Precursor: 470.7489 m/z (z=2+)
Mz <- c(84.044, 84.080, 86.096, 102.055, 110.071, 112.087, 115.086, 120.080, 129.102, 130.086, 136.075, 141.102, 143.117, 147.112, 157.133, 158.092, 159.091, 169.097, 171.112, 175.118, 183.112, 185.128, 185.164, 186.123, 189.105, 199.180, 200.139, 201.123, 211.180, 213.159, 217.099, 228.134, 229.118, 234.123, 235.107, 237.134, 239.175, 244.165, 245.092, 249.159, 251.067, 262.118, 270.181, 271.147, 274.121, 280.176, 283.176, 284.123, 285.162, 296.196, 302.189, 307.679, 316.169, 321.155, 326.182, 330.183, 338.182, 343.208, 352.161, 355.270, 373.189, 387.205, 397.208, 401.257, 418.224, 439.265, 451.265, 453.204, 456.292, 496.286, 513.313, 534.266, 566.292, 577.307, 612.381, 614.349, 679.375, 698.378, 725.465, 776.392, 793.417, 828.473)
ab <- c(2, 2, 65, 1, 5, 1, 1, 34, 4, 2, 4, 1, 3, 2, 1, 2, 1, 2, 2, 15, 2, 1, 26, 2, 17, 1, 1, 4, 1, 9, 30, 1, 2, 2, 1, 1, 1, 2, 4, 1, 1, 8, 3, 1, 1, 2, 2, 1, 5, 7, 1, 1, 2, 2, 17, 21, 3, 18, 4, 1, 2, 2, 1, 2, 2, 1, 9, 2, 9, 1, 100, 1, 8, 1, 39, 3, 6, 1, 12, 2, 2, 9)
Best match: FNIDLYR [strong, 95%]
Calculated monoisotopic mass: 939.4814 Da; Matched intensity: 29%; Bond coverage: 6 of 6; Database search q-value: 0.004; Stretches of unproven order: none
Interpreted peaks: Imm-L/I (86.096), Imm-R-NH3 (112.087), Imm-F (120.080), Imm-Y (136.075), y1-NH3 (158.092), y1 (175.118), a2 (234.123), b2-NH3 (245.092), b2 (262.118), y2-NH3 (321.155), y2 (338.182), y3 (451.265), y4 (566.292), y5 (679.375), y6-NH3 (776.392), y6 (793.417)

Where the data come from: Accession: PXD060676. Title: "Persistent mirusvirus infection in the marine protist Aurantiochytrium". The study asks whether two mirusvirus-like genomic elements in the marine protist Aurantiochytrium limacinum, an episome (AurliV-1) and a chromosomal integrant (AurliV-2), are expressed and produce virions. Proteomes of cells grown in standard medium and under starvation were compared by label-free DDA and DIA LC-MS/MS to detect and quantify viral proteins. Sample conditions: organism: Aurantiochytrium limacinum; strain: ATCC MYA-1381. Peptides were produced with trypsin as the protease. Instrument: Orbitrap Fusion Lumos (fragmentation by HCD).